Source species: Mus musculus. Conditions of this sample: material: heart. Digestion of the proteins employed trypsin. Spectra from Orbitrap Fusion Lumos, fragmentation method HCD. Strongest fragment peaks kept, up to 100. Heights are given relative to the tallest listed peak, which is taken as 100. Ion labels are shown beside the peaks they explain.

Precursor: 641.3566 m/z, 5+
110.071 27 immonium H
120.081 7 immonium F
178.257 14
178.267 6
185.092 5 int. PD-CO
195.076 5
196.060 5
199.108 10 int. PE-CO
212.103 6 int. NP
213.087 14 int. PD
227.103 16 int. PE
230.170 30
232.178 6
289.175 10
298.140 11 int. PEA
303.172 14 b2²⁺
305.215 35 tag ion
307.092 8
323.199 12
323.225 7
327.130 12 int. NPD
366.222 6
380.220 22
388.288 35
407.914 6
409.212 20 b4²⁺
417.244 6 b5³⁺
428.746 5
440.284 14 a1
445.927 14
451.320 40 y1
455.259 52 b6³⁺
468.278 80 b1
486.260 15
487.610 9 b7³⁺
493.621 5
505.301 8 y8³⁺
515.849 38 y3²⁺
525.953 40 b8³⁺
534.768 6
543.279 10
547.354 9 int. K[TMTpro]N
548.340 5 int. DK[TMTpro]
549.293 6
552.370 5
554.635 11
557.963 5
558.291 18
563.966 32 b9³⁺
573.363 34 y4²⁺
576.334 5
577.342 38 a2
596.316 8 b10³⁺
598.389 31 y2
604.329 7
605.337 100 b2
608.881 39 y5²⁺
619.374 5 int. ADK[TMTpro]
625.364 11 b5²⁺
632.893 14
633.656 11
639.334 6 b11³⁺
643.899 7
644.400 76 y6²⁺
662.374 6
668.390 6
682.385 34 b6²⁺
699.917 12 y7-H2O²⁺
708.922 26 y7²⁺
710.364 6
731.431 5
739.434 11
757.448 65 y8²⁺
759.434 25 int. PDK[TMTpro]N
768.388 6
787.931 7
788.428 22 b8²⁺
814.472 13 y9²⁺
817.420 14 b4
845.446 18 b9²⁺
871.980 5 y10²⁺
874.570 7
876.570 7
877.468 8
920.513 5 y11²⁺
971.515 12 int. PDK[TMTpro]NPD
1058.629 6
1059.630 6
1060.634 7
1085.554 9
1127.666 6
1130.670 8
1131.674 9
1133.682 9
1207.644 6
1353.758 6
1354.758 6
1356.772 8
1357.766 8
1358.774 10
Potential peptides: {"[TMTpro]-YHPDK[TMTpro]NPDNPEAADK[TMTpro]FK[TMTpro]": 0.99}
Mods: a TMTpro tag on the N-terminus, a TMTpro tag on K5, a TMTpro tag on K15 and a TMTpro tag on K17 | Molecular formula: C120[13C]28H228N28[15N]8O41 | Theoretical neutral mass: 3201.7565 Da | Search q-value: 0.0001 | Precursor neutral mass: 3201.747 Da